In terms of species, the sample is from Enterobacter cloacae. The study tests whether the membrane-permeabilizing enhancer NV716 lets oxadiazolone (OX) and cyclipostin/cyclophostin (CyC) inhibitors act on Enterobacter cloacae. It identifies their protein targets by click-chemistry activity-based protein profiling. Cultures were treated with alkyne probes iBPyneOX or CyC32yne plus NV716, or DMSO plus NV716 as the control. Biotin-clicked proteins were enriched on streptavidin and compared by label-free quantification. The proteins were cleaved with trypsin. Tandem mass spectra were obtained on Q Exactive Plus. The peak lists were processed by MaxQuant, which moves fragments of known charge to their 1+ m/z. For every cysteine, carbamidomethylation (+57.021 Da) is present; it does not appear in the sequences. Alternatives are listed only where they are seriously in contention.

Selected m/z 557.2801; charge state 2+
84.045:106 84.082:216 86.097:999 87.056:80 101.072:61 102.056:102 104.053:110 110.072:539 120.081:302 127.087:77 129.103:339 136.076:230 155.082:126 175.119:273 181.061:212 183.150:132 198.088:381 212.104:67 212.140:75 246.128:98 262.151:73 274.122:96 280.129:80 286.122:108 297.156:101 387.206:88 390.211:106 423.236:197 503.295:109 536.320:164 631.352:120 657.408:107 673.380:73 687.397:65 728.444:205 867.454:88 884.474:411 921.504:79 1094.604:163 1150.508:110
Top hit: [Gln->pyro-Glu]-QELEQLQSR (prob. 0.50) / [Gln->pyro-Glu]-QELEQIQSR (prob. 0.50)
These differ only by I and L, which have the same mass.
Measured neutral mass: 1112.546 Da
Fragment assignments under the best match:
84.045:106 [a1+] 84.082:216 [n/a] 86.097:999 [L/I immonium] 87.056:80 [n/a] 101.072:61 [Q immonium] 102.056:102 [E immonium] 104.053:110 [n/a] 110.072:539 [n/a] 120.081:302 [n/a] 127.087:77 [n/a] 129.103:339 [n/a] 136.076:230 [n/a] 155.082:126 [n/a] 175.119:273 [y1+] 181.061:212 [n/a] 183.150:132 [n/a] 198.088:381 [n/a] 212.104:67 [n/a] 212.140:75 [n/a] 246.128:98 [n/a] 262.151:73 [y2+] 274.122:96 [n/a] 280.129:80 [n/a] 286.122:108 [n/a] 297.156:101 [n/a] 387.206:88 [n/a] 390.211:106 [y3+] 423.236:197 [n/a] 503.295:109 [y4+] 536.320:164 [n/a] 631.352:120 [y5+] 657.408:107 [n/a] 673.380:73 [n/a] 687.397:65 [n/a] 728.444:205 [n/a] 867.454:88 [n/a] 884.474:411 [n/a] 921.504:79 [n/a] 1094.604:163 [n/a] 1150.508:110 [n/a]